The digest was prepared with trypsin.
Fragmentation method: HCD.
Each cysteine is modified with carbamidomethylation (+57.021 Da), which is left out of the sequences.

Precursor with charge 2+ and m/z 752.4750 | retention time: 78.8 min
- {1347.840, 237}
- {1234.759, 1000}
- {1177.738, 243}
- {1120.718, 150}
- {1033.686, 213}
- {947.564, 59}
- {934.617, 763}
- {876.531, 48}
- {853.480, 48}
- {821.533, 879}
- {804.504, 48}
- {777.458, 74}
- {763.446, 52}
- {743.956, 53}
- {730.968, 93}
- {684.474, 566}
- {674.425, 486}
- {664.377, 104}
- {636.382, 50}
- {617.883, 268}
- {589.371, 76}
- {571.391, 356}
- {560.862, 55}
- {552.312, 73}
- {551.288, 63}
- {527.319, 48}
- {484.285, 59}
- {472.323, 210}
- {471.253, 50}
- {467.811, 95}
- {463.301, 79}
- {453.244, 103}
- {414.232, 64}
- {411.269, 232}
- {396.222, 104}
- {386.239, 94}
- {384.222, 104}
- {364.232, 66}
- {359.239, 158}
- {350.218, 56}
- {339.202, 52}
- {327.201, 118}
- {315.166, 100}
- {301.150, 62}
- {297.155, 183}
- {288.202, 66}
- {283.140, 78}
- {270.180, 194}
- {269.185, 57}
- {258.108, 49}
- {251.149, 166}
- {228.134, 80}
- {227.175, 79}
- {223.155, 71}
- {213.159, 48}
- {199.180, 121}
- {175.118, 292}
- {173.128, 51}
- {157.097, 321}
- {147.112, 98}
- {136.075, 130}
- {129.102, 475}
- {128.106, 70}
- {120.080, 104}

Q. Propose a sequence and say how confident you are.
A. {"(carb)-ILGGSVLHLVLALR": 0.99}

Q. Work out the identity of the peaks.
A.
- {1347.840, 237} y13
- {1234.759, 1000} y12
- {1177.738, 243} y11
- {1120.718, 150} y10
- {1033.686, 213} y9
- {947.564, 59} none
- {934.617, 763} y8
- {876.531, 48} none
- {853.480, 48} none
- {821.533, 879} y7
- {804.504, 48} y7-17
- {777.458, 74} none
- {763.446, 52} none
- {743.956, 53} precursor-17^2
- {730.968, 93} none
- {684.474, 566} y6
- {674.425, 486} y13^2
- {664.377, 104} none
- {636.382, 50} none
- {617.883, 268} y12^2
- {589.371, 76} y11^2
- {571.391, 356} y5
- {560.862, 55} y10^2
- {552.312, 73} b6-18
- {551.288, 63} none
- {527.319, 48} none
- {484.285, 59} none
- {472.323, 210} y4
- {471.253, 50} b5
- {467.811, 95} y8^2
- {463.301, 79} int VLHL
- {453.244, 103} b5-18
- {414.232, 64} none
- {411.269, 232} y7^2
- {396.222, 104} none
- {386.239, 94} none
- {384.222, 104} b4
- {364.232, 66} int LHL
- {359.239, 158} y3
- {350.218, 56} int VLH
- {339.202, 52} none
- {327.201, 118} b3
- {315.166, 100} int LGGS
- {301.150, 62} int GGSV
- {297.155, 183} none
- {288.202, 66} y2
- {283.140, 78} none
- {270.180, 194} b2
- {269.185, 57} none
- {258.108, 49} none
- {251.149, 166} int LH
- {228.134, 80} int LGG
- {227.175, 79} none
- {223.155, 71} int LH-28
- {213.159, 48} int VL
- {199.180, 121} none
- {175.118, 292} y1
- {173.128, 51} none
- {157.097, 321} b1
- {147.112, 98} none
- {136.075, 130} none
- {129.102, 475} a1
- {128.106, 70} none
- {120.080, 104} none

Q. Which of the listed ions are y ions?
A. y1, y2, y3, y4, y5, y6, y7, y8, y9, y10, y11, y12 and y13.

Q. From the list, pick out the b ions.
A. b1, b2, b3, b4 and b5.

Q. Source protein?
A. Ubiquitin-like protein NEDD8 (NEDD8, Q15843), residues 61 to 74.

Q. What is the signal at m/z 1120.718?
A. m/z 1120.718, ion y10, the last 10 residues (SVLHLVLALR), charge 1+.